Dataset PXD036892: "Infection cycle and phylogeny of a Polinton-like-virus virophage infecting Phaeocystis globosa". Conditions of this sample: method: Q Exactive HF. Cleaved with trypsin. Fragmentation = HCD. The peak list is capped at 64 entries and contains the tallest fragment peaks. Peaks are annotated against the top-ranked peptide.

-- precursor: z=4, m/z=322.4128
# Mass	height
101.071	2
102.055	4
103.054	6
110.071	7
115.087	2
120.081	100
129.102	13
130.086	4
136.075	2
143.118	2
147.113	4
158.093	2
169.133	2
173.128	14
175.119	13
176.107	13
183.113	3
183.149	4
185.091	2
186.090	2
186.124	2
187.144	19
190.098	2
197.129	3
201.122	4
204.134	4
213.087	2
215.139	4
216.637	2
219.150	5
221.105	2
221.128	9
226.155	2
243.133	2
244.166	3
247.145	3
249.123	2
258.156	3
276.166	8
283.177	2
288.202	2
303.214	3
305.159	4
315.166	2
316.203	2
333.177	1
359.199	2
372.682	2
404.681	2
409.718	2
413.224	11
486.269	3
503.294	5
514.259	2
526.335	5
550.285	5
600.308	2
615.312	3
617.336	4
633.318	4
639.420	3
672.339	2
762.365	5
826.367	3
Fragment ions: 120.081 immonium F | 187.144 int TI-28 | 175.119 y1 | 413.224 y3 | 221.128 int FT-28 | 276.166 y2 | 110.071 immonium H | 219.150 a2 | 550.285 y4 | 762.365 y6-64 | 215.139 int TI | 633.318 y5-64 | 102.055 immonium E | 197.129 int TI-18 | 247.145 b2 | 258.156 y2-18 | 826.367 y6 | 158.093 y1-17 | 249.123 int FT | 404.681 y6-18(2+) | 243.133 int IE
Leading candidate: VFTIEM[Oxidation]HHTR, 99%
Mods: oxidation on M6
Molecular formula: C56H87N17O16S
Calculated mass: 1285.6237 Da
Precursor mass error: -1.3 ppm
Bond coverage: 6 of 9
From protein: Tr-type G domain-containing protein (PANT1444_LOCUS10410, A0A7S0ELL7)
Measured neutral mass: 1285.622 Da
Order not fixed by the main ion series: V1-F2, T3-I4, E5-M6